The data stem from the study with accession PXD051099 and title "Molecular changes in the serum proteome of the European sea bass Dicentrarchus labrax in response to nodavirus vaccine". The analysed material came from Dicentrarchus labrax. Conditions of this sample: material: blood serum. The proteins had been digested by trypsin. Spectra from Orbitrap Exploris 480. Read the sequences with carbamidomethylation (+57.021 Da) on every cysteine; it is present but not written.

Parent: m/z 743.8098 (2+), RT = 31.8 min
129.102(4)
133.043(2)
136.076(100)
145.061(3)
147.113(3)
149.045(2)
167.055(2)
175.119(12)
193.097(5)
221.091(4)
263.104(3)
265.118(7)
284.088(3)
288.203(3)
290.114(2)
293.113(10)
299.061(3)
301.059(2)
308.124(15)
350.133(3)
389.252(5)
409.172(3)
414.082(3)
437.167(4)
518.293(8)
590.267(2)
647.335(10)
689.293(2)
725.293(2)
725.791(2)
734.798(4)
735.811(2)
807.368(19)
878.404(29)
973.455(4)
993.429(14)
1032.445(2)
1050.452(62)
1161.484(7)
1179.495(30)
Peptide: SGYEGDACEETLR (prob. 0.99)
Molecular formula: C59H91N17O26S
Monoisotopic mass: 1485.6042 Da
Intensity explained: 90%
Cleavages seen: 11 of 12
Organism: Dicentrarchus labrax
Neutral mass: 1485.605 Da
Stretches of unproven order: S1-G2
Assigned peaks: [(133.043, "imm. C(cam)"), (136.076, "imm. Y"), (145.061, "b2"), (175.119, "y1"), (193.097, "int(GY-CO)"), (221.091, "int(GY)"), (265.118, "int(YE-CO)"), (288.203, "y2"), (290.114, "b3-H2O"), (293.113, "int(YE)"), (308.124, "b3"), (350.133, "int(GYE)"), (389.252, "y3"), (409.172, "a4"), (437.167, "b4"), (518.293, "y4"), (647.335, "y5"), (734.798, "prec-H2O^2+"), (807.368, "y6"), (878.404, "y7"), (993.429, "y8"), (1032.445, "y9-H2O"), (1050.452, "y9"), (1161.484, "y10-H2O"), (1179.495, "y10")]